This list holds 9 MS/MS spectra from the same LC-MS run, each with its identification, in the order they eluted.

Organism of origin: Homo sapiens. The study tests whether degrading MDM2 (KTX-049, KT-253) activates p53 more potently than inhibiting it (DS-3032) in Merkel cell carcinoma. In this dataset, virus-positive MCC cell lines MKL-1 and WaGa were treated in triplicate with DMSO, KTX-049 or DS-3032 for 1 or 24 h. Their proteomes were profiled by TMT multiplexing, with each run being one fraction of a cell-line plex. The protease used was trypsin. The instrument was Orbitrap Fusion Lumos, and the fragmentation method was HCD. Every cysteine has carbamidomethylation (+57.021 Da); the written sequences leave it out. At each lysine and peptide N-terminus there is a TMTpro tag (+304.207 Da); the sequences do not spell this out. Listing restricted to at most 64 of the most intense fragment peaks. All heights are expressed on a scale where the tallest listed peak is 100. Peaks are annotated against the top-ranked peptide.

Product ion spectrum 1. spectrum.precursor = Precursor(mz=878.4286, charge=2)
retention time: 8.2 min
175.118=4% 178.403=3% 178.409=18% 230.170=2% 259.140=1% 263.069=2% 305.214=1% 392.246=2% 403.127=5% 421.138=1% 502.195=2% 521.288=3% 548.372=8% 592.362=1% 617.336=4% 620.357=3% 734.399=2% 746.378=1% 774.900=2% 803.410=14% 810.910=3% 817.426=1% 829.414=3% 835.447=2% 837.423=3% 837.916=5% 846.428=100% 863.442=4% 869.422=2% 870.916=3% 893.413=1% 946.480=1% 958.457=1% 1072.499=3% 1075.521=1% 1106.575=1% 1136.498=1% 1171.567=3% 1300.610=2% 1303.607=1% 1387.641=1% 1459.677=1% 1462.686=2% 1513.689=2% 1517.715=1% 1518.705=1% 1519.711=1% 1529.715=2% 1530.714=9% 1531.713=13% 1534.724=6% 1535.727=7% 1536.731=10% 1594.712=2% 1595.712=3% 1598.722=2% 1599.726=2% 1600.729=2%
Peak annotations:
* 175.118 = y1 +R
* 617.336 = y5
* 746.378 = y6 +E
* 893.413 = y7 +M[+15.9949]
* 1136.498 = y9 +NE
* 392.246 = b1 +S
* 521.288 = b2 +E
* 620.357 = b3 +V
* 734.399 = b4 +N
* 863.442 = b5 +E
* 259.140 = y2-17
* 829.414 = y7-64
* 958.457 = y8-64
* 1072.499 = y9-64
* 1171.567 = y10-64
* 1300.610 = y11-64
* 946.480 = b6-64
* 1075.521 = b7-64
* 1303.607 = b9-64
* 1462.686 = b10-18
* 592.362 = a3
* 835.447 = a5
* 846.428 = parent-64^2+
* 869.422 = parent-18^2+
* 305.214 = cleaved tag
Peptide call: SEVNEM[+15.9949]ENNLTR
Assignment confidence: 99%

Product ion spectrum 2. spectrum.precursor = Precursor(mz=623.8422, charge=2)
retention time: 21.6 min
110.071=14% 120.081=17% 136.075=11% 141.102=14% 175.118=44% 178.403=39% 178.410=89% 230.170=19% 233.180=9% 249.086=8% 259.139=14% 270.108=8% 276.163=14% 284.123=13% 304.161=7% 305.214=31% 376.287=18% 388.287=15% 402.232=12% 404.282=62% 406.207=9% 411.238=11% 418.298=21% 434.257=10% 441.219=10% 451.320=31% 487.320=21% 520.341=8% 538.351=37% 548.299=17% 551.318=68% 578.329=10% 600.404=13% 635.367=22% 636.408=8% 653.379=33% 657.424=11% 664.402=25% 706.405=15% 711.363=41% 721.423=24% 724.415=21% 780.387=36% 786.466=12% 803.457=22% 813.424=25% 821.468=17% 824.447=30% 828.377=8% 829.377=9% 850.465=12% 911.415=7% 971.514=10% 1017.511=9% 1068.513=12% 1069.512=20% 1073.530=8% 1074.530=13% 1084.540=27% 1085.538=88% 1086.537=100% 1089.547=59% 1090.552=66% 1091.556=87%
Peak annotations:
* 175.118 = y1 +R
* 276.163 = y2 +T
* 813.424 = y6
* 434.257 = b1 +E
* 548.299 = b2 +N
* 711.363 = b3 +Y
* 824.447 = b4 +L
* 971.514 = b5 +F
* 259.139 = y2-17
* 406.207 = y3-17
* 120.081 = imm(F)
* 136.075 = imm(Y)
* 305.214 = cleaved tag
Peptide call: ENYLFTR
Assignment confidence: 99%

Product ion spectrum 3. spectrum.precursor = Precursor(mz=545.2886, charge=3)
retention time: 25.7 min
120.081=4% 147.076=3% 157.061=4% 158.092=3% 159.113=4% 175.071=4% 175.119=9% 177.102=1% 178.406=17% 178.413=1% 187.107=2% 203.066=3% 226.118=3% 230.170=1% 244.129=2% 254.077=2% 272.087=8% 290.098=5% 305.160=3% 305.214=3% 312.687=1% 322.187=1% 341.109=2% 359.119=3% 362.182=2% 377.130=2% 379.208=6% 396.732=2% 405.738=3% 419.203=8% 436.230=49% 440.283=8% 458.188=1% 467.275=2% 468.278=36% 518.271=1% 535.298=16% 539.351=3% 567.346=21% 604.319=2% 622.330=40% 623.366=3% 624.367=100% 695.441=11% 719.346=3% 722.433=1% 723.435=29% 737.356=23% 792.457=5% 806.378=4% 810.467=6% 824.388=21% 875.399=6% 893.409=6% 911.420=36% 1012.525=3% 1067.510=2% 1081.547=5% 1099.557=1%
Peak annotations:
* 175.119 = y1 +R
* 322.187 = y2 +F
* 379.208 = y3 +G
* 436.230 = y4 +G
* 535.298 = y5 +V
* 622.330 = y6 +S
* 737.356 = y7 +D
* 824.388 = y8 +S
* 911.420 = y9 +S
* 1067.510 = y11 +GV
* 468.278 = b1 +Y
* 567.346 = b2 +V
* 624.367 = b3 +G
* 723.435 = b4 +V
* 810.467 = b5 +S
* 1012.525 = b7 +SD
* 1099.557 = b8 +S
* 158.092 = y1-17
* 305.160 = y2-17
* 362.182 = y3-17
* 419.203 = y4-17
* 518.271 = y5-17
* 604.319 = y6-18
* 719.346 = y7-18
* 806.378 = y8-18
* 893.409 = y9-18
* 792.457 = b5-18
* 1081.547 = b8-18
* 440.283 = a1
* 539.351 = a2
* 695.441 = a4
* 147.076 = internal SS-28
* 157.061 = internal SS-18
* 159.113 = internal VS-28
* 175.071 = internal SS
* 187.107 = internal VS
* 203.066 = internal SD
* 226.118 = internal GVS-18
* 244.129 = internal GVS
* 272.087 = internal SSD-18
* 290.098 = internal SSD
* 377.130 = internal SSDS
* 120.081 = imm(F)
* 305.214 = cleaved tag
Peptide call: YVGVSSDSVGGFR
Assignment confidence: 99%

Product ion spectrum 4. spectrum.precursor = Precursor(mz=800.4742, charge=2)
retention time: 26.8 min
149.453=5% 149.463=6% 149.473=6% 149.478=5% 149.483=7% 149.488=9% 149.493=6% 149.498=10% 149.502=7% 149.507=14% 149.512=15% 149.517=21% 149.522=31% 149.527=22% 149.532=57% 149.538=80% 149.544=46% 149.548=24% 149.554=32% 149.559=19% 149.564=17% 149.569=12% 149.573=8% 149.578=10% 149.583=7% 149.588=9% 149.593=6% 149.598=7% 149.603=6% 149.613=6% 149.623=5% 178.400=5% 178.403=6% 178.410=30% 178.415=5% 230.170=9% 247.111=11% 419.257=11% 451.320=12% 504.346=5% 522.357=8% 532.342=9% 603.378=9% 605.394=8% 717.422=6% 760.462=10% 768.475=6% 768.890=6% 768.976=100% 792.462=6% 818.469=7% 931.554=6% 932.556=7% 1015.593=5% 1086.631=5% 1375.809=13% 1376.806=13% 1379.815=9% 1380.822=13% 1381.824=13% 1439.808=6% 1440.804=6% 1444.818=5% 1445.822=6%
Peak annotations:
* 451.320 = y1 +K
* 522.357 = y2 +A
* 419.257 = b1 +N
* 532.342 = b2 +I
* 603.378 = b3 +A
* 717.422 = b4 +N
* 818.469 = b5 +T
* 931.554 = b6 +L
* 605.394 = y3-64
* 504.346 = a2
* 768.475 = parent-64^2+
Peptide call: NIANTLM[+15.9949]AK
Assignment confidence: 90%

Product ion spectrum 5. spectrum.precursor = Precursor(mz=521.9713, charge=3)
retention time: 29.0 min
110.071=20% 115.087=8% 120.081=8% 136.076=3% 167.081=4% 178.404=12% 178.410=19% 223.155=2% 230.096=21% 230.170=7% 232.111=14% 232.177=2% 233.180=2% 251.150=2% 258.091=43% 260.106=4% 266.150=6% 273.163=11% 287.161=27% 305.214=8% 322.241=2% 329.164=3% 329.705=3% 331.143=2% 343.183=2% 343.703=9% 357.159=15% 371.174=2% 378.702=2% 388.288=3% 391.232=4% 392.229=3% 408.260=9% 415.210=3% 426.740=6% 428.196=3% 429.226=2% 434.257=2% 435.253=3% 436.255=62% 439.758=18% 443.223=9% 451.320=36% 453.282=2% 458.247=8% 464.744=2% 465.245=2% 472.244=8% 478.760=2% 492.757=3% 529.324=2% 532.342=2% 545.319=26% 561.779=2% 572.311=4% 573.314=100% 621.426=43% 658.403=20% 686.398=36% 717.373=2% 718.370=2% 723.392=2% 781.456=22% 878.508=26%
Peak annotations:
* 451.320 = y1 +K
* 621.426 = y3 +VA
* 781.456 = y4 +C
* 391.232 = y4^2+
* 878.508 = y5 +P
* 439.758 = y5^2+
* 436.255 = b1 +M
* 573.314 = b2 +H
* 287.161 = b2^2+
* 686.398 = b3 +L
* 343.703 = b3^2+
* 392.229 = b4^2+ +P
* 472.244 = b5^2+ +C
* 408.260 = a1
* 545.319 = a2
* 658.403 = a3
* 223.155 = internal HL-28
* 230.096 = internal PC-28
* 232.111 = internal CV-28
* 251.150 = internal HL
* 258.091 = internal PC
* 260.106 = internal CV
* 331.143 = internal CVA
* 357.159 = internal PCV
* 371.174 = internal LPC
* 428.196 = internal PCVA
* 110.071 = imm(H)
* 305.214 = cleaved tag
Peptide call: MHLPCVAK
Assignment confidence: 99%

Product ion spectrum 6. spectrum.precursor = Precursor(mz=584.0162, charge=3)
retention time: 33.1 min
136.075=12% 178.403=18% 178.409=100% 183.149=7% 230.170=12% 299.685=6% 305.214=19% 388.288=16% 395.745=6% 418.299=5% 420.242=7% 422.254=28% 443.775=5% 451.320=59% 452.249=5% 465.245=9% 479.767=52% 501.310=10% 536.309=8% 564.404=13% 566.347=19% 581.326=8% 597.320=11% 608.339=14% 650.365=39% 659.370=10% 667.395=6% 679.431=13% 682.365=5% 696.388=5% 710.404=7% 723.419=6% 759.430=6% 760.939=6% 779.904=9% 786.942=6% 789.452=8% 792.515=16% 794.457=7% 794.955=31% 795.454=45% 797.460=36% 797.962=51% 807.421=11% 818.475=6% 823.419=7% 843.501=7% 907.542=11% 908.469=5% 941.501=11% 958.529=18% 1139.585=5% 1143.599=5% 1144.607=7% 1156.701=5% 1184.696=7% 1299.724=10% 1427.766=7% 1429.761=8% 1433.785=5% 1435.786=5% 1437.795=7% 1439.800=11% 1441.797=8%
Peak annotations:
* 451.320 = y1 +K
* 566.347 = y2 +D
* 679.431 = y3 +I
* 792.515 = y4 +I
* 907.542 = y5 +D
* 843.501 = b5
* 422.254 = b5^2+
* 958.529 = b6 +D
* 479.767 = b6^2+
* 536.309 = b7^2+ +I
* 1184.696 = b8 +I
* 1299.724 = b9 +D
* 650.365 = b9^2+
* 608.339 = y8-17^2+
* 501.310 = b2-17
* 299.685 = b3-17^2+
* 941.501 = b6-17
* 1156.701 = a8
* 305.214 = cleaved tag
Peptide call: GRPLDDIIDK
Assignment confidence: 99%

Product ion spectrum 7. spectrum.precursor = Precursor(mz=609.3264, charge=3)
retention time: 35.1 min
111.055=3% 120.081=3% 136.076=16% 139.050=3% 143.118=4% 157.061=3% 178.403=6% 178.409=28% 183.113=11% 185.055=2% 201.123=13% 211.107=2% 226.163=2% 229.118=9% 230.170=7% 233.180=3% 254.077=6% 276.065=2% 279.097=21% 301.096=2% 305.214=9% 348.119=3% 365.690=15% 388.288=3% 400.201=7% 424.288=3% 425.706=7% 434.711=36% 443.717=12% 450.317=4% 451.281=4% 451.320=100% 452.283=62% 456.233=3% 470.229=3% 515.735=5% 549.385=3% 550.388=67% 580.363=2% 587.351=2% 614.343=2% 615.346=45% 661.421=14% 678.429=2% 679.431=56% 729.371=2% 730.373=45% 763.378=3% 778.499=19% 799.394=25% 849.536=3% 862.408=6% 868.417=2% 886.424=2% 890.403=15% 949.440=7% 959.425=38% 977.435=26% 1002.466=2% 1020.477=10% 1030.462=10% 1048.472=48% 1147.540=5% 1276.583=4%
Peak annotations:
* 451.320 = y1 +K
* 226.163 = y1^2+
* 550.388 = y2 +V
* 679.431 = y3 +E
* 778.499 = y4 +V
* 849.536 = y5 +A
* 452.283 = b1 +F
* 615.346 = b2 +Y
* 730.373 = b3 +D
* 890.403 = b4 +C
* 977.435 = b5 +S
* 1048.472 = b6 +A
* 1147.540 = b7 +V
* 1276.583 = b8 +E
* 661.421 = y3-18
* 959.425 = b5-18
* 1030.462 = b6-18
* 424.288 = a1
* 587.351 = a2
* 862.408 = a4
* 949.440 = a5
* 1020.477 = a6
* 201.123 = internal VE-28
* 211.107 = internal VE-18
* 229.118 = internal VE
* 276.065 = internal DC
* 279.097 = internal YD
* 120.081 = imm(F)
* 136.076 = imm(Y)
* 305.214 = cleaved tag
Peptide call: FYDCSAVEVK
Assignment confidence: 99%

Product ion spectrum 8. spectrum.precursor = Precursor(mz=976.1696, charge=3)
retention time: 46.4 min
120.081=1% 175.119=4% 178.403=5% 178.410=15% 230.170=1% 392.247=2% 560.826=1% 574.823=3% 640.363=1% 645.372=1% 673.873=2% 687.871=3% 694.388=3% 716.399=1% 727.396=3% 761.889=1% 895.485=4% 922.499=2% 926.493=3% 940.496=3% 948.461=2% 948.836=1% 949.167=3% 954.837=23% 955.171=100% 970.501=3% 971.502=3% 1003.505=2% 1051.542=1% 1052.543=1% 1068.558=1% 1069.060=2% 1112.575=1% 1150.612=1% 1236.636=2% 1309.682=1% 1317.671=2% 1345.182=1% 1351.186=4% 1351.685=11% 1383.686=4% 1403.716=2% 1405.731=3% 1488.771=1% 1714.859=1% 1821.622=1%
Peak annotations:
* 175.119 = y1 +R
* 694.388 = y6
* 922.499 = y8 +VE
* 1051.542 = y9 +E
* 1150.612 = y10 +V
* 1405.731 = y13 +PGT
* 392.247 = b1 +S
* 640.363 = b3 +TF
* 727.396 = b4 +S
* 895.485 = b6 +PA
* 574.823 = b8^2+ +PR
* 687.871 = b10^2+ +PE
* 1052.543 = b17^2+
* 1488.771 = y14-64
* 1714.859 = y16-64
* 954.837 = parent-64^3+
* 970.501 = parent-17^3+
* 120.081 = imm(F)
Peptide call: STFSPAPRPEM[+15.9949]PGTVEVESTFLAR
Assignment confidence: 90%

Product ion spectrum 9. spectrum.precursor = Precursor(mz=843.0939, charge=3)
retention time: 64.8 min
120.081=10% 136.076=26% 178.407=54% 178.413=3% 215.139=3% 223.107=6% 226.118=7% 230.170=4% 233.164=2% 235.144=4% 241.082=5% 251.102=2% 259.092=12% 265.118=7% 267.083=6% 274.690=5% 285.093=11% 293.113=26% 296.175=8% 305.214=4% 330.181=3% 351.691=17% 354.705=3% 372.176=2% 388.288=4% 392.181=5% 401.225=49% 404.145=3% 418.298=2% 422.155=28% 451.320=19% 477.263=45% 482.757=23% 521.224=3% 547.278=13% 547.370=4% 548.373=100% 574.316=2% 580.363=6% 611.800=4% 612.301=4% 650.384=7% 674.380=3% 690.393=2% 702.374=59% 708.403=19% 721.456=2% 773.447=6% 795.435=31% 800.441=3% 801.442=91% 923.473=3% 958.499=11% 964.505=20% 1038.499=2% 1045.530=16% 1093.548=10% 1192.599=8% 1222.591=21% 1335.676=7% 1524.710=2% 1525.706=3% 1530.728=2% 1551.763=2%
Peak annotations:
* 451.320 = y1 +K
* 548.373 = y2 +P
* 274.690 = y2^2+
* 708.403 = y3 +C
* 354.705 = y3^2+
* 795.435 = y4 +S
* 958.499 = y5 +Y
* 1045.530 = y6 +S
* 1192.599 = y7 +F
* 477.263 = b2 +GD
* 574.316 = b3 +P
* 702.374 = b4 +Q
* 801.442 = b5 +V
* 964.505 = b6 +Y
* 1093.548 = b7 +E
* 1222.591 = b8 +E
* 1335.676 = b9 +L
* 690.393 = y3-18
* 1551.763 = b11-18
* 674.380 = a4
* 773.447 = a5
* 223.107 = internal SY-28
* 226.118 = internal PQ
* 241.082 = internal EE-18
* 251.102 = internal SY
* 259.092 = internal EE
* 265.118 = internal YE-28
* 293.113 = internal YE
* 372.176 = internal EEL
* 392.181 = internal VYE
* 404.145 = internal YEE-18
* 422.155 = internal YEE
* 521.224 = internal VYEE
* 120.081 = imm(F)
* 136.076 = imm(Y)
* 305.214 = cleaved tag
Peptide call: GDPQVYEELFSYSCPK
Assignment confidence: 99%